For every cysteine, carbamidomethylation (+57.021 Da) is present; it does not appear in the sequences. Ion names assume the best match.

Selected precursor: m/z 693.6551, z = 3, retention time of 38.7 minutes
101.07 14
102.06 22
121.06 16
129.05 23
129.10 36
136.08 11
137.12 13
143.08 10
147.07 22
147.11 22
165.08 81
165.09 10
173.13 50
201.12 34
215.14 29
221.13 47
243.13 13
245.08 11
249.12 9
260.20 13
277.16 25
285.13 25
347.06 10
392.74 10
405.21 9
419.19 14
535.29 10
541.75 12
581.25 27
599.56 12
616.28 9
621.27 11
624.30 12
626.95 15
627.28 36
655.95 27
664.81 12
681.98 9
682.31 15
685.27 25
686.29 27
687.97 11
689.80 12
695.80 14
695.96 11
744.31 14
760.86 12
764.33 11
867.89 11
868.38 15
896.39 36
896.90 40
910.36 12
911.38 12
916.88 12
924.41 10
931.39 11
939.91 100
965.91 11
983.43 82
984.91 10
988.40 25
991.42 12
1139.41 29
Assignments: 102.06 imm E, 129.10 y1-H2O, 147.11 y1, 173.13 a2, 201.12 b2, 260.20 y2, 624.30 y10^2+, 626.95 y16^3+, 655.95 y17^3+, 664.81 b12-H2O^2+, 687.97 precursor-NH3^3+, 867.89 y14^2+, 896.39 y15^2+, 931.39 y16-NH3^2+, 939.91 y16^2+, 983.43 y17^2+, 991.42 y8
Call: LSSGNEEN[Deamidated]KKEEDNDEIK
Certainty: 45%
Also possible: LSSGN[Deamidated]EENKKEEDNDEIK [40%]
These differ only in where the modification sits.
Neutral mass: 2077.943 Da

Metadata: The sample material stems from Homo sapiens. The proteins had been digested by trypsin. The method of fragmentation was HCD.